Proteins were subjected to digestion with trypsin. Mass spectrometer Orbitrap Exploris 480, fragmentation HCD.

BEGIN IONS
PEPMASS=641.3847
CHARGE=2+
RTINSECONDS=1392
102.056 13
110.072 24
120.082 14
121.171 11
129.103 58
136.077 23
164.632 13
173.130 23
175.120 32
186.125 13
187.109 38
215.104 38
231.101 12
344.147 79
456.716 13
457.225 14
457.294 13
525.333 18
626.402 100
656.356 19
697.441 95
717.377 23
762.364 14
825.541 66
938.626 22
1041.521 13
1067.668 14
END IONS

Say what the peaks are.
| m/z | ion |
|---|---|
| 175.120 | y(1) |
| 626.402 | y(6) |
| 697.441 | y(7) |
| 825.541 | y(8) |
| 938.626 | y(9) |
| 1067.668 | y(10) |
| 215.104 | b(2) |
| 344.147 | b(3) |
| 457.225 | b(4) |
| 656.356 | b(6) |
| 525.333 | y(10)-H2O++ |
| 187.109 | a(2) |
| 102.056 | imm. E |

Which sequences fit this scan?
N[+0.9840]VEIKAPGIIAR (confidence 95%)